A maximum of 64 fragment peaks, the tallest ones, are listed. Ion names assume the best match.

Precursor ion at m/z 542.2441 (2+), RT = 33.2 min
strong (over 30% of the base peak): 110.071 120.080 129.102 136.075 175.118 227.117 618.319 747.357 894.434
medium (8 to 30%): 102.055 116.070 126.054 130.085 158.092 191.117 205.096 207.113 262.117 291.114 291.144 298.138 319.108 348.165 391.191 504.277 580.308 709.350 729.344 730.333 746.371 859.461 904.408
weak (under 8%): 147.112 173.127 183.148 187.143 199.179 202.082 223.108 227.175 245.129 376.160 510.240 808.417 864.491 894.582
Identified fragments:
* 102.055 = Imm-E
* 120.080 = Imm-F
* 158.092 = y(1)-NH3
* 175.118 = y(1)
* 319.108 = b(2)-H2O
* 391.191 = y(3)
* 504.277 = y(4)
* 510.240 = precursor-CH4SO^2+
* 618.319 = y(5)
* 729.344 = y(6)-H2O
* 730.333 = y(6)-NH3
* 747.357 = y(6)
* 894.434 = y(7)
Assignment: (+42.01)-M(+15.99)FENLTDR
Probability correct: 0.99
Mass error: +3.1 ppm
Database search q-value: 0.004
From protein: Signal recognition particle protein (ffh, Q9KUG1)
Residues: 1-8
Organism: Vibrio cholerae
Observed mass: 1082.474 Da
Order not shown by the fragments: T6-D7

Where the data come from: The material is from Vibrio cholerae O1 biovar El Tor str. N16961. Conditions of this sample: material: cell lysate immunoprecipitate; genotype: wild type with empty vector control; treatment: anti-FLAG pull-down; medium: LB; time: mid-log phase. Proteolysis: trypsin. Acquisition: HCD on Q Exactive Plus.